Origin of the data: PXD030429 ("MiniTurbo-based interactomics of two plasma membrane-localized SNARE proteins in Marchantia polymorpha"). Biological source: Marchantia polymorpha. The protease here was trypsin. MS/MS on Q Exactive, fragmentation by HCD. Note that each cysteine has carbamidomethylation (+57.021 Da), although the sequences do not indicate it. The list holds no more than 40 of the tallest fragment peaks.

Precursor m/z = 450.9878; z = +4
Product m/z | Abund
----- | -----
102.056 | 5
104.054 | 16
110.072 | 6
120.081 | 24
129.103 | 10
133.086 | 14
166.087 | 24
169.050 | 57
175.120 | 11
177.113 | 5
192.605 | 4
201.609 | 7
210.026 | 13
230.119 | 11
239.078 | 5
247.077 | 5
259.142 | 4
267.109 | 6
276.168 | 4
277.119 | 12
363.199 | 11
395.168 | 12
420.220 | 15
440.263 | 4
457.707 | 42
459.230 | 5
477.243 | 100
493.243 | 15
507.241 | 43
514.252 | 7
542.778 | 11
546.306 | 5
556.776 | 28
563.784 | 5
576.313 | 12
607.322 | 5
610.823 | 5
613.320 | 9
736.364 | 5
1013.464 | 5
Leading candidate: MDKSSIHDVVLVGGSTR
Certainty: confident, 99%
Close rivals: nothing close
Modified residues: none
Precursor error: +1.2 ppm
Cleavages seen: 10 of 16
Precursor neutral mass: 1799.922 Da
Residues whose order the peaks leave open: M1-D2, K3-D8
Peak labels: immonium M = 104.054; immonium H = 110.072; y1+ = 175.120; y4-H2O++ = 201.609; y5-H2O++ = 230.119; b2+ = 247.077; y2-NH3+ = 259.142; y2+ = 276.168; y3+ = 363.199; y4+ = 420.220; b8++ = 457.707; y5-H2O+ = 459.230; y5+ = 477.243; b9++ = 507.241; b10++ = 556.776; y6+ = 576.313; b11++ = 613.320